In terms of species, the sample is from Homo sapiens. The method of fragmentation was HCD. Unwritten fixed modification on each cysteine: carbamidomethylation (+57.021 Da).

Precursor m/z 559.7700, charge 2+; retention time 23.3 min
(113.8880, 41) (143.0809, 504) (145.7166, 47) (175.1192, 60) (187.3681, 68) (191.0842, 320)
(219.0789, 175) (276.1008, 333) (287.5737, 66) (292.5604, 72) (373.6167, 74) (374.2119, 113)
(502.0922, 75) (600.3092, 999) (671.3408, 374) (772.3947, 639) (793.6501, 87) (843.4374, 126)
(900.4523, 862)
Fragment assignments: y(1) 175.1192, a(2) 191.0842, b(2) 219.0789, b(3) 276.1008, y(3) 374.2119, y(5) 600.3092, y(6) 671.3408, y(7) 772.3947, y(8) 843.4374, y(9) 900.4523
Leading candidate: SMGATAPEAQR, 0.90
Theoretical neutral mass: 1117.5186 Da
Precursor error: +6.1 ppm
Share of listed intensity explained: 79%
Organism: Homo sapiens
Observed mass: 1117.525 Da